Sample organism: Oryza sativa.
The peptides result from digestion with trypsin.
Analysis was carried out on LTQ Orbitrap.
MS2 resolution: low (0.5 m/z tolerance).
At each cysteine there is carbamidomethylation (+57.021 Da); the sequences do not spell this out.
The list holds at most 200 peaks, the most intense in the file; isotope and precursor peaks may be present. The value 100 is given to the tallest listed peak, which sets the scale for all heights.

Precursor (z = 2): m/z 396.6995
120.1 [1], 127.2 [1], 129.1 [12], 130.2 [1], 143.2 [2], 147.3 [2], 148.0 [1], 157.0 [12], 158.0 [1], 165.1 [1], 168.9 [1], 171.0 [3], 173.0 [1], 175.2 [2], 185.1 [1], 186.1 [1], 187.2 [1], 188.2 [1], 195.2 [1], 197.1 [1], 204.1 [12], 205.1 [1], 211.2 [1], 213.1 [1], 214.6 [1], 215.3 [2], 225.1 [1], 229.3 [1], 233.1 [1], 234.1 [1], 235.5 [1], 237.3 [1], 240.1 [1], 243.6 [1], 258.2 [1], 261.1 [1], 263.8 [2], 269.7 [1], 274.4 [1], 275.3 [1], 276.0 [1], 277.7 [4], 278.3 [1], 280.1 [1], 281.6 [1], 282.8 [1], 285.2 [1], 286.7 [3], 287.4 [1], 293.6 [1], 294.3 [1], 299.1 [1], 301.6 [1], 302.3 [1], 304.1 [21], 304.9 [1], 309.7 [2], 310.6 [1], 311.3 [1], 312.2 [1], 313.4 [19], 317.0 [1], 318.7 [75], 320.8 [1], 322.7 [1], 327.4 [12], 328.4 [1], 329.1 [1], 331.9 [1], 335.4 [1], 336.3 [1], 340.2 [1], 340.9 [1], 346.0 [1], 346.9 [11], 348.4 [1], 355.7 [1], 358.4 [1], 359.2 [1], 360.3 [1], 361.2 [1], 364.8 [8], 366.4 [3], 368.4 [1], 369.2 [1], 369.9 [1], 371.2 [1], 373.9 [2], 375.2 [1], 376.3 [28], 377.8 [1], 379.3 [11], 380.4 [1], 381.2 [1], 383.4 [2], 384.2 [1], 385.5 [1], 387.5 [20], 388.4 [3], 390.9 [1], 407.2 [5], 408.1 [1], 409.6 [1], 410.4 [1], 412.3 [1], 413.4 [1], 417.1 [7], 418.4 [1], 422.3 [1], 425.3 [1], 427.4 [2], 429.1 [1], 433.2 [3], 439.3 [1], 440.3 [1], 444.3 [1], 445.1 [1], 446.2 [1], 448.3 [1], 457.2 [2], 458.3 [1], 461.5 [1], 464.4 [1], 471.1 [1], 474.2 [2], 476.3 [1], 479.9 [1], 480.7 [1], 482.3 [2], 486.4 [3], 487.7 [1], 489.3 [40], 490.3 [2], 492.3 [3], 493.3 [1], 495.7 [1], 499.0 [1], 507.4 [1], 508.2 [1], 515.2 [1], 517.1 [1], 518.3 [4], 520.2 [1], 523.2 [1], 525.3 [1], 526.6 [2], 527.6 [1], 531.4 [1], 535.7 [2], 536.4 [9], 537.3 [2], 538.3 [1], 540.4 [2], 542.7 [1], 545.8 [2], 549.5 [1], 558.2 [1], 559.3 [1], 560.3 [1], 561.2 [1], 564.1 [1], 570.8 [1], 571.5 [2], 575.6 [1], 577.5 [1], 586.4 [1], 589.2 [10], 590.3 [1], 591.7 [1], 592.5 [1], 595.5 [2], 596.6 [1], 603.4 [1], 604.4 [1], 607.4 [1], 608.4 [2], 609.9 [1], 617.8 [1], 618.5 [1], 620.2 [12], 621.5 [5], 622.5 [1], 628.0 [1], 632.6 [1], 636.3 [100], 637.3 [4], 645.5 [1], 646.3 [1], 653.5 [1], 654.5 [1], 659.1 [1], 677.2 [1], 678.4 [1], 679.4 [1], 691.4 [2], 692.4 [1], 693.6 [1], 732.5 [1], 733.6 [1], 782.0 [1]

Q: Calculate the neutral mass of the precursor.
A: Take the m/z, subtract 1.00728, multiply what remains by 2, and you get 791.384 Da.

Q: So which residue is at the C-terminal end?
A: Residue: lysine (K).

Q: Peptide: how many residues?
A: Length: 8 residues.

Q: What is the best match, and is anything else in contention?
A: GVM[Oxidation]IGDGK 0.99

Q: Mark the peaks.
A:
204.1	y2
376.3	y4
489.3	y5
636.3	y6
318.7	y6 2+
157.0	b2
304.1	b3
417.1	b4
474.2	b5
589.2	b6
129.1	a2 or y1-H2O
387.5	parent-H2O 2+
490.3	y5 isotope
590.3	b6 isotope
637.3	y6 isotope

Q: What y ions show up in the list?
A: y2, y4, y5 and y6.